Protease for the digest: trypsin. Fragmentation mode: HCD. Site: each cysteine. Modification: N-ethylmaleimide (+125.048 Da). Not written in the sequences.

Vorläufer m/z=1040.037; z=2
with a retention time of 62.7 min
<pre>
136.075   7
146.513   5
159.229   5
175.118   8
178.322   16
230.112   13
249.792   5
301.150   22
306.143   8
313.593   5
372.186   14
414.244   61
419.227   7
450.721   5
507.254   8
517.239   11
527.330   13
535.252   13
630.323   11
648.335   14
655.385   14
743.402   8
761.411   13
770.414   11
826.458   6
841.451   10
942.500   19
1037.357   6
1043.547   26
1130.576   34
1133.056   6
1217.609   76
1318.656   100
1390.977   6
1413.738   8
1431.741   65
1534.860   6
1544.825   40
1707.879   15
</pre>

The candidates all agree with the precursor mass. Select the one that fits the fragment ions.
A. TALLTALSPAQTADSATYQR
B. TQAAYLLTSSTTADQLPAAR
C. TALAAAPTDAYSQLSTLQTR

The answer is TQAAYLLTSSTTADQLPAAR, option B. The b and y ions that match come to 1 for A, 20 for B and 1 for C.

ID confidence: very strong
Peak annotations: y13+ = 1318.656 | y12+ = 1217.609 | y14+ = 1431.741 | y4+ = 414.244 | y15+ = 1544.825 | y11+ = 1130.576 | y10+ = 1043.547 | b3+ = 301.150 | y9+ = 942.500 | y16+ = 1707.879 | b6+ = 648.335 | b4+ = 372.186 | y6+ = 655.385 | b5+ = 535.252 | b7+ = 761.411 | b2+ = 230.112 | y5+ = 527.330 | b6-H2O+ = 630.323 | b5-H2O+ = 517.239 | y7+ = 770.414 | y8+ = 841.451 | b7-H2O+ = 743.402 | y1+ = 175.118 | internal AAY = 306.143 | a5+ = 507.254 | y14-H2O+ = 1413.738 | internal AAYL = 419.227 | immonium Y = 136.075